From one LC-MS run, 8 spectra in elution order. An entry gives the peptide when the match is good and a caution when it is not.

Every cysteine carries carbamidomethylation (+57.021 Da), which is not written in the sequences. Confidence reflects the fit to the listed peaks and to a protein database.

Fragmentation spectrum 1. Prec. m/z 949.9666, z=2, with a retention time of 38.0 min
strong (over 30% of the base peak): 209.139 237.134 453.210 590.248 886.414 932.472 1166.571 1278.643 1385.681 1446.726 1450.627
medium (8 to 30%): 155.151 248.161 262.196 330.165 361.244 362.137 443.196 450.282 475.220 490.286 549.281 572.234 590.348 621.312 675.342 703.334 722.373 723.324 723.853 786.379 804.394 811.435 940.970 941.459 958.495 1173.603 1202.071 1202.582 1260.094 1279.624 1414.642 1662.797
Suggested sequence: HVTDPAPCSTSGVTAGLTK (fairly high)
Mass error: -0.9 ppm
Fragment assignments: 1446.726 [y15], 237.134 [b2], 453.210 [b4], 209.139 [a2], 1278.643 [y13], 1662.797 [y17], 361.244 [y3], 941.459 [precursor-NH3^2], 940.970 [precursor-H2O^2], 590.348 [y6], 248.161 [y2], 675.342 [y14^2]

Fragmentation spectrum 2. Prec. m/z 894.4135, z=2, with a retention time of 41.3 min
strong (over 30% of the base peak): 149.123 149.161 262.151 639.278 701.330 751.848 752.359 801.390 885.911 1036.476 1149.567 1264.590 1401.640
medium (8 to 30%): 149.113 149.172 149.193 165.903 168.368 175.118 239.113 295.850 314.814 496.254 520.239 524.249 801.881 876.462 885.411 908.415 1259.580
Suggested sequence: ADVTHDLQEMKEESR (high)
Mass error: -1.7 ppm
Fragment assignments: 1264.590 [y10], 1149.567 [y9], 1036.476 [y8], 701.330 [y11^2], 1401.640 [y11], 751.848 [y12^2], 262.151 [y2], 752.359 [b7], 801.390 [y13^2], 885.911 [precursor-NH3^2], 639.278 [b6], 908.415 [y7], 175.118 [y1], 524.249 [b5], 239.113 [internal TH], 885.411 [precursor-H2O^2], 520.239 [y4], 496.254 [a5]

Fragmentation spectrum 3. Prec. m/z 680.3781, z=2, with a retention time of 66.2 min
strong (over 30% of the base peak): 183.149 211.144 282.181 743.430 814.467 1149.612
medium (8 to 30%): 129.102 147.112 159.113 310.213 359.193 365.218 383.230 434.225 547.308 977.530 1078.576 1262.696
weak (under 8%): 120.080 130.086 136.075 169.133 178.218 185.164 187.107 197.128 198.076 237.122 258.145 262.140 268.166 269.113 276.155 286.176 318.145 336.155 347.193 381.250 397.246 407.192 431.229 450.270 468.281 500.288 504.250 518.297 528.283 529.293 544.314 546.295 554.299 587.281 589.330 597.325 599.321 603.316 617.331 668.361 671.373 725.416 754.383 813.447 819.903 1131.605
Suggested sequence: PLATYAPVISAEK (high)
Mass error: -2.1 ppm
Fragment assignments: 183.149 [a2], 743.430 [y7], 1149.612 [y11], 211.144 [b2], 814.467 [y8], 282.181 [b3], 977.530 [y9], 1078.576 [y10], 434.225 [y4], 547.308 [y5], 1262.696 [y12], 365.218 [b4-H2O], 129.102 [y1-H2O], 147.112 [y1], 383.230 [b4], 310.213 [internal PVI], 286.176 [internal LAT], 197.128 [internal PV], 318.145 [internal ATY-H2O], 597.325 [internal PVISAE], 1131.605 [y11-H2O], 528.283 [b5-H2O], 617.331 [b6], 518.297 [a5], 599.321 [b6-H2O], 347.193 [y3], 336.155 [internal ATY], 130.086 [y1-NH3], 407.192 [internal ATYA], 268.166 [internal APV], 136.075 [Imm-Y], 169.133 [internal PV-CO], 397.246 [internal PVIS], 258.145 [y2-H2O], 276.155 [y2], 671.373 [precursor-H2O^2], 431.229 [internal YAPV], 589.330 [a6], 468.281 [internal PVISA], 546.295 [b5], 529.293 [y5-H2O], 813.447 [b8], 725.416 [y7-H2O], 381.250 [internal APVI]

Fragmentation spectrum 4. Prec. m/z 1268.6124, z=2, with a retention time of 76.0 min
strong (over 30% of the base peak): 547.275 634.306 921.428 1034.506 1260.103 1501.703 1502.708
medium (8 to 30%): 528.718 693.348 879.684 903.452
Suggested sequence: MPEANQLHLPNLNSQVDSPSSEK with an M+1 precursor (low)
Fragment assignments: 1502.708 [y14 M+1], 1034.506 [b9], 1501.703 [y14], 547.275 [y5], 634.306 [y6], 921.428 [b8]

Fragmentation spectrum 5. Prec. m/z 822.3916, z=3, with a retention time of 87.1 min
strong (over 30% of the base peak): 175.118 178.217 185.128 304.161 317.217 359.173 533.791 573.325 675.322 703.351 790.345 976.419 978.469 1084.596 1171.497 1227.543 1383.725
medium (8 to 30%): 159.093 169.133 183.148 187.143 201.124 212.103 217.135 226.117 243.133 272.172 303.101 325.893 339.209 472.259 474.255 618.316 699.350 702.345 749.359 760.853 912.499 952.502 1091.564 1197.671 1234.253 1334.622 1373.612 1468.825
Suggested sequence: LPGAICSLTCGGADIGTAMAKDER with an M+1 precursor (fairly high)
Fragment assignments: 978.469 [y9], 304.161 [y2], 175.118 [y1], 618.316 [y5], 1373.612 [b14], 749.359 [y6], 1334.622 [y13], 1091.564 [y10], 226.117 [internal PGA], 699.350 [b7], 183.148 [a2], 339.209 [b4]

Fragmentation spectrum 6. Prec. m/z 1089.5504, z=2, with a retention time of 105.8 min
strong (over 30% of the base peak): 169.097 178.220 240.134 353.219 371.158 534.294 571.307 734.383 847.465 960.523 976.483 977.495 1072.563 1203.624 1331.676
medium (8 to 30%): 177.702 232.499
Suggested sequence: YIKDDVILNEPSADAPAALY (fairly high)
Mass error: -1.4 ppm
Fragment assignments: 240.134 [internal APA], 534.294 [y5], 1203.624 [b10], 353.219 [internal PAAL], 371.158 [internal PSAD], 847.465 [b7], 960.523 [b8], 734.383 [b6]

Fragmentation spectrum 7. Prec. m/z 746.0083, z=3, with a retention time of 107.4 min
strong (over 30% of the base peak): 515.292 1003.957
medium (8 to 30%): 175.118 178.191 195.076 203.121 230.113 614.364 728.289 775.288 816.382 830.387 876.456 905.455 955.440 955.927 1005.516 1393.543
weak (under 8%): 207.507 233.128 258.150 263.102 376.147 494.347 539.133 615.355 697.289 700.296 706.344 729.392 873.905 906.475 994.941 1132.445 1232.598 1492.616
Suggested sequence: TQPYDVYDQVEFDVPVGSR with a sodium ion in place of a proton (+21.982 Da); the site is not settled (fairly high)
Fragment assignments: 1003.957 [y17^2], 515.292 [y5], 614.364 [y6], 230.113 [b2], 816.382 [y14^2], 1005.516 [y9], 876.456 [y8], 175.118 [y1], 955.440 [y16^2], 775.288 [internal PYDVYD(na)], 258.150 [y5^2], 994.941 [y17-H2O^2], 873.905 [y15^2], 729.392 [y7], 376.147 [internal PYD], 263.102 [internal FD], 1132.445 [b9]

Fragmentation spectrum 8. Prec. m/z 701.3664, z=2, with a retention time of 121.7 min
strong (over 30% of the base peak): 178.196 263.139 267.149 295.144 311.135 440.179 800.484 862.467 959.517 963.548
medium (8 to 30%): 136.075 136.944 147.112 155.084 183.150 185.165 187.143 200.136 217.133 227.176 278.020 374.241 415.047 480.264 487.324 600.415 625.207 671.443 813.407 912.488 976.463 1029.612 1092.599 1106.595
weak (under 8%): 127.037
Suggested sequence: FFFPPDYQVLK with an M+1 precursor (high)
Fragment assignments: 267.149 [a2], 959.517 [y8], 295.144 [b2], 862.467 [y7], 480.264 [y8^2], 136.075 [Imm-Y], 1106.595 [y9], 487.324 [y4], 147.112 [y1]

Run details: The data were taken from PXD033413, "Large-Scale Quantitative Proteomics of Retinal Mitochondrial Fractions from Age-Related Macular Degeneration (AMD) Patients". Origin (species): Homo sapiens. RPE pellets freeze/thawed, differential centrifugation to organelle-enriched fraction; surfactant cocktail extraction, precipitation, on-pellet tryptic digestion; nano-LC (65 cm C18, 180 min) Orbitrap Fusion Lumos DDA, HCD, 240k MS1 (IonStar label-free). Experimental condition: material: retinal pigment epithelium, organelle-enriched fraction; clinical group: early AMD (Minnesota Grading System stage 2). Proteins were proteolysed with trypsin. Instrument for these spectra: Orbitrap Fusion Lumos.